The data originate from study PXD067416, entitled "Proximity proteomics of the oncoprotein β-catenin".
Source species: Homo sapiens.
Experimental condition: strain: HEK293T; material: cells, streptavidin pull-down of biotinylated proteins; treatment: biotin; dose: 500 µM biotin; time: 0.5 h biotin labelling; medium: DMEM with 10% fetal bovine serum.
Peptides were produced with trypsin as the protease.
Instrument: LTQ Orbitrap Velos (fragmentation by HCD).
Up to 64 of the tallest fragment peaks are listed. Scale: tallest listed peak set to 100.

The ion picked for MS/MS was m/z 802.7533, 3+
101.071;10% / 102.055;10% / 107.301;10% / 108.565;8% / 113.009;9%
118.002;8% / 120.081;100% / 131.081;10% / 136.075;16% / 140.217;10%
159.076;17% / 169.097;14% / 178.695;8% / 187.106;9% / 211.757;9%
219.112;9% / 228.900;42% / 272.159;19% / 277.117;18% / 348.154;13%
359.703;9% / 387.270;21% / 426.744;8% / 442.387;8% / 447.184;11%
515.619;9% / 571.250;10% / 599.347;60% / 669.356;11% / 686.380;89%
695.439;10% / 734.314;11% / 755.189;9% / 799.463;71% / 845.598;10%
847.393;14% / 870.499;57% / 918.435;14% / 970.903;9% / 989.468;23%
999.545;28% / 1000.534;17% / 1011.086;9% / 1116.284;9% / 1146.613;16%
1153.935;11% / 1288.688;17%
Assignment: SAIPAMVGDYIAAFEAISPDVLR, highly likely
Chemical formula: C109H172N26O33S
Calculated monoisotopic mass: 2405.2301 Da
Precursor error: +3.3 ppm
Cleavages seen: 10 of 22
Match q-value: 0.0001
Protein: KN motif and ankyrin repeat domain-containing protein 1 (KANK1, Q14678)
Neutral mass: 2405.238 Da
Order not fixed by the main ion series: S1-A2, P4-I11, P19-D20, V21-R23
Annotated peaks:
102.055 immonium E
120.081 immonium F
131.081 a2+
136.075 immonium Y
159.076 b2+
169.097 PA internal
219.112 AF internal
272.159 b3+
277.117 FE internal
348.154 AFE internal
387.270 y3+
426.744 y8-H2O++
571.250 PAMVGD internal
599.347 y5+
669.356 y6-NH3+
686.380 y6+
799.463 y7+
870.499 y8+
999.545 y9+
1146.613 y10+
1288.688 y12+